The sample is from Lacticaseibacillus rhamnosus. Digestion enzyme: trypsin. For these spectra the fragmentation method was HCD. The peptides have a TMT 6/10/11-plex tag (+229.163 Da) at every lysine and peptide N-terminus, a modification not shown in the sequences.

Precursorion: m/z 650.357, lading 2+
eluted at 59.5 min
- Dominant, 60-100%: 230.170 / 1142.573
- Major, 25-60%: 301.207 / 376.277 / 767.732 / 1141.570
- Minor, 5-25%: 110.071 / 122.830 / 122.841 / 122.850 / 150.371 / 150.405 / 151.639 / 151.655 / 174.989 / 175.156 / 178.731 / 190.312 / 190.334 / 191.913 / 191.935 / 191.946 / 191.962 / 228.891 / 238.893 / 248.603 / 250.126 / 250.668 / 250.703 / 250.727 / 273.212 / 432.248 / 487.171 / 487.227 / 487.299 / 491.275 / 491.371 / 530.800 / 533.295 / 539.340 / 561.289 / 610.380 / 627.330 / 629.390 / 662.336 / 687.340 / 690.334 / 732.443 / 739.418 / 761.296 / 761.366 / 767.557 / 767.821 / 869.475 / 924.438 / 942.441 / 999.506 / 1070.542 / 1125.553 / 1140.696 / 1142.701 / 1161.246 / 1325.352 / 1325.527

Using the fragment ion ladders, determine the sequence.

In neutral form, the 2+ precursor at m/z 650.357 has a mass of 1298.699 Da.

Reading from the C-terminal end, the y series starts at water plus a proton (19.018):
y1 376.277: +357.259 = K(+229.16)
y2 539.340: +163.063 = Y
y3 610.380: +71.040 = A
y4 739.418: +129.038 = E
y6 999.506: +260.088 = a mass that would fit E + M
Step from the last y ion to MH+: 300.20 = A with the terminal +229.16

b series, reading in from the N-terminus, initial value a proton (1.007):
b1 301.207: +300.200 = A with the terminal +229.16
b2 432.248: +131.041 = M
b3 561.289: +129.041 = E
b4 690.334: +129.045 = E
b5 761.366: +71.032 = A
b6 924.438: +163.072 = Y
Delta (MH+ - H2O - last b): 357.26 = K(+229.16)

Match: AMEEAYK, calculated mass 1298.695 Da.

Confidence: secure, 99%
Marked peaks:
mz,ion
230.170,tag ion
273.212,a1
301.207,b1
376.277,y1
432.248,b2
533.295,a3
539.340,y2
561.289,b3
610.380,y3
662.336,a4
690.334,b4
739.418,y4
761.366,b5
924.438,b6
999.506,y6